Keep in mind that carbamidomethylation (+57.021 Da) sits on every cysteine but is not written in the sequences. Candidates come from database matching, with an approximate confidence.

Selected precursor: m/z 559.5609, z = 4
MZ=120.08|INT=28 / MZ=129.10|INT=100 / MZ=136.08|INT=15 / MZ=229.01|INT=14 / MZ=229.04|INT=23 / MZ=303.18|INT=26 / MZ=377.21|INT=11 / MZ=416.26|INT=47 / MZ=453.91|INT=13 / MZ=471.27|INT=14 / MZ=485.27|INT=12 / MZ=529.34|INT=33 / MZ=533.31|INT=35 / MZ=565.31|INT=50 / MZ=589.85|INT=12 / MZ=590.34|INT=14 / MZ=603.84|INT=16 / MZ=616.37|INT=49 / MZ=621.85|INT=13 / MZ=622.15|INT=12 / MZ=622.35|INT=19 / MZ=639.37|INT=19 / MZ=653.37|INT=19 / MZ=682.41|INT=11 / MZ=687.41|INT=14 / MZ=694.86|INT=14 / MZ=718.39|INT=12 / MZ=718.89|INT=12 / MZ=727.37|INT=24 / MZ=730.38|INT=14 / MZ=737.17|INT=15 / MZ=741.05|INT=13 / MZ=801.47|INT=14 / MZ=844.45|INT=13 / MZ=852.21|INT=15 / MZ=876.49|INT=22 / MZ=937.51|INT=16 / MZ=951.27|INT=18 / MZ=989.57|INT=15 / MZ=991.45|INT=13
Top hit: KKGTVLCGPPPAVENASLIGAR
Estimated confidence: fairly confident, 90%
Alternative assignments: none
Calculated mass: 2234.2205 Da | Share of listed intensity explained: 39% | Cleavages seen: 10 of 21 | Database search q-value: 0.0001 | Protein match: Neurocan core protein (NCAN, O14594) | Organism: Homo sapiens | Observed mass: 2234.214 Da
Ion assignments: 129.10 (b2++), 303.18 (y3), 416.26 (y4), 471.27 (b9++), 529.34 (y5), 603.84 (b12++), 616.37 (y6), 653.37 (b13++), 687.41 (y7), 801.47 (y8)

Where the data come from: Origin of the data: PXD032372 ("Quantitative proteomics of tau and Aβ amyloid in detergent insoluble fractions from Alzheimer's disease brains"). The origin of the sample is Homo sapiens. The sample: material: frontal cortex; clinical group: Alzheimer's disease. Digestion was done with Lys-N. Precursors were fragmented using HCD; instrument: Orbitrap Eclipse.